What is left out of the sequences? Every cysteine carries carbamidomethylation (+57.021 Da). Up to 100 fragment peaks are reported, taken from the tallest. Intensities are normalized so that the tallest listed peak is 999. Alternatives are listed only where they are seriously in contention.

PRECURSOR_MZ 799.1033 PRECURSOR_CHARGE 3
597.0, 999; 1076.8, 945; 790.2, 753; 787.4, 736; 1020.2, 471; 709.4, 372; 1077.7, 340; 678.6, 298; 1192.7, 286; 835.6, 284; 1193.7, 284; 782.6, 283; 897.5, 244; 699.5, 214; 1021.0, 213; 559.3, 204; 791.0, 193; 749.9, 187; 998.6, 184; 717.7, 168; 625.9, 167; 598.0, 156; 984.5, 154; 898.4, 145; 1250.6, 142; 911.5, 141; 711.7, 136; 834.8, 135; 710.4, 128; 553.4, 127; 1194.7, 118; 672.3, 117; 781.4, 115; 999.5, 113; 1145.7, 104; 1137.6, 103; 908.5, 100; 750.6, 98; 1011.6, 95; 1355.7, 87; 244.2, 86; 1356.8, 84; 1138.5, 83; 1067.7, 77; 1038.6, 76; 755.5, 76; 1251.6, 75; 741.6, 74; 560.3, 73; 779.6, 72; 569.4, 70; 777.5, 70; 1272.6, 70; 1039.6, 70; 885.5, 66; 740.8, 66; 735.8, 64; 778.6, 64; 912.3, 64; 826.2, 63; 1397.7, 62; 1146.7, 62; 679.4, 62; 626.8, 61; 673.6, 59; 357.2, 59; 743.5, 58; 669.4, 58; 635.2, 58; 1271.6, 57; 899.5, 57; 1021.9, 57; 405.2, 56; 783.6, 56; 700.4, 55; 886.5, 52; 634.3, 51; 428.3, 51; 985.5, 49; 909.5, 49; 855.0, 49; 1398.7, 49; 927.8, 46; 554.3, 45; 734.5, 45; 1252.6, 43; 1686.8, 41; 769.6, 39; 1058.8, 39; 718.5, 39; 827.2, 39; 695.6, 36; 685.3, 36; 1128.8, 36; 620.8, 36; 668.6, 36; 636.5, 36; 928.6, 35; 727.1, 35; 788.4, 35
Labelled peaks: 244.2 is y2; 357.2 is y3; 428.3 is y4; 569.4 is b12^2; 625.9 is b13^2; 669.4 is b8; 699.5 is b14^2; 709.4 is y7; 710.4 is y7+i; 740.8 is b15-18^2; 749.9 is b15^2; 834.8 is b17-18^2; 897.5 is y9; 898.4 is y9+i; 911.5 is b10; 912.3 is b10+i; 984.5 is b20^2; 998.6 is y10; 999.5 is y10+i; 1020.2 is b21^2; 1076.8 is b22^2; 1137.6 is b12; 1138.5 is b12+i; 1145.7 is y11; 1146.7 is y11+i; 1250.6 is b13; 1251.6 is b13+i; 1397.7 is b14; 1398.7 is b14+i; 1686.8 is b17
Candidate: LIGAGDAAQNPELFTTSPALAIPK - 0.99
Formula: C108H175N27O34; Share of listed intensity explained: 35%; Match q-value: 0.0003; From protein: Acetyl-CoA C-acetyltransferase (KP509_21G051500, A0A8T2SBC1); Position in protein: 286-309; Precursor neutral mass: 2394.288 Da; Order not shown by the fragments: L1-A8, Q9-N10, P11-E12, T16-S17, P18-L20, P23-K24

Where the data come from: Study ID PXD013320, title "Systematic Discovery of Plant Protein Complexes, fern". Sample organism: Ceratopteris richardii. Sample details: run type: fraction series; material: frond extract; extract: native extract, size exclusion chromatography. Digested with trypsin. Data acquired on Orbitrap Fusion. Fragment masses are of low resolution, good to about 0.5 m/z.